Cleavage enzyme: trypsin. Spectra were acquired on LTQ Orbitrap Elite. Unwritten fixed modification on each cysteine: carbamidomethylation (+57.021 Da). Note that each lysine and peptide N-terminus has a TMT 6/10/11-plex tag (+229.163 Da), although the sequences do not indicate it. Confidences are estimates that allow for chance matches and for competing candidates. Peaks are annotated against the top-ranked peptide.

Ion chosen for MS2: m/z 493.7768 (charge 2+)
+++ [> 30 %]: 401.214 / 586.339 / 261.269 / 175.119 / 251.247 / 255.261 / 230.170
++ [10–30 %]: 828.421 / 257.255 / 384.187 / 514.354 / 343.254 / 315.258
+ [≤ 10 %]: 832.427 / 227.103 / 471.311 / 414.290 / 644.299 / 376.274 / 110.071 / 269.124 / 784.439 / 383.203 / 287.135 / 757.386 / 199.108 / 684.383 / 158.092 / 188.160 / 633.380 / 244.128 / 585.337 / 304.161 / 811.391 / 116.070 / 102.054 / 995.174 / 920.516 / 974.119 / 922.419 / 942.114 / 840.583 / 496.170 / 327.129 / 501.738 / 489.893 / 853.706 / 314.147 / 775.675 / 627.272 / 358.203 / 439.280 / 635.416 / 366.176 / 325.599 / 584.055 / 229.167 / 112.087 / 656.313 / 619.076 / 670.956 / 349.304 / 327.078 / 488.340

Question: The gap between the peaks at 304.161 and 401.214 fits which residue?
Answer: The residue mass of proline (P) is 97.053, which matches the gap of 97.053.

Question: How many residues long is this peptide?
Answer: Its length is 7 residues.

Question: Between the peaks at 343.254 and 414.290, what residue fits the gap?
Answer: A residue mass of 71.037, that of alanine (A), matches the observed gap of 71.036.

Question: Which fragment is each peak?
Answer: 175.119 y1, 304.161 y2, 401.214 y3, 287.135 y5++, 644.299 y6, 343.254 b1, 414.290 b2, 471.311 b3, 586.339 b4, 158.092 y1-NH3, 383.203 y3-H2O, 384.187 y3-NH3, 627.272 y6-NH3, 315.258 a1, 199.108 int. PE-CO, 227.103 int. PE, 102.054 imm E, 112.087 imm R-NH3, 230.170 cleaved tag

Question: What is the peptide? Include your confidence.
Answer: IAGDPER
Estimated confidence: high
Other possibilities: none found

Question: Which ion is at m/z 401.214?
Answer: m/z 401.214 = y3; the last 3 residues (PER), charge 1+.